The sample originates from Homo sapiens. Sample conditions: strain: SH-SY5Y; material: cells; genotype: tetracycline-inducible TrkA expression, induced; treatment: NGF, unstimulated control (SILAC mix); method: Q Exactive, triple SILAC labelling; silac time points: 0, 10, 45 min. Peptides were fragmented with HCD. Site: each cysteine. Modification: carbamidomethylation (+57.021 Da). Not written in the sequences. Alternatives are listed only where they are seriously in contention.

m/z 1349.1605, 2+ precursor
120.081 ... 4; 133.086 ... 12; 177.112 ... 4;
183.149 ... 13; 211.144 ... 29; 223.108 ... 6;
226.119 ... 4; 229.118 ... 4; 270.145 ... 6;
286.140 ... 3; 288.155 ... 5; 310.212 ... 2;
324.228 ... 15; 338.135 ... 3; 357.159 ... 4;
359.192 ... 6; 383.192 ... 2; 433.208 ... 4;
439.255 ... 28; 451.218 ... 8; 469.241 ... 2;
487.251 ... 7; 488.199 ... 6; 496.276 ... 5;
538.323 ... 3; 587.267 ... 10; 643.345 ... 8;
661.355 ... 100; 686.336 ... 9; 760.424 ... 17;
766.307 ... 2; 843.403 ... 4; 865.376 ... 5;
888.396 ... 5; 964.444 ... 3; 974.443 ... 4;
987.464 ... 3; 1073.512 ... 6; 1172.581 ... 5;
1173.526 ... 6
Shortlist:
#1 SSLAQPQMMVVSDVADMFVPLLDGF [99%]
Modified residues: none
Precursor mass error: +6.1 ppm
Backbone bonds with an ion: 12 of 24
Peak annotations: 661.355 is y6 | 211.144 is int(PL) | 439.255 is int(PLLD) | 760.424 is y7 | 324.228 is int(PLL) | 183.149 is int(PL-CO) | 587.267 is int(PQMMV) | 686.336 is int(PQMMVV) | 451.218 is y4 | 643.345 is y6-H2O | 487.251 is b5 | 270.145 is b3-H2O | 488.199 is int(PQMM) | 223.108 is y2 | 1073.512 is b10 | 359.192 is b4 | 288.155 is b3 | 496.276 is int(PLLDG) | 1172.581 is b11 | 120.081 is immonium F | 433.208 is y4-H2O | 357.159 is int(PQM) | 226.119 is int(QP) | 974.443 is b9 | 229.118 is int(LD) | 843.403 is b8 | 286.140 is int(DVA) | 338.135 is y3 | 469.241 is b5-H2O | 310.212 is int(VPL)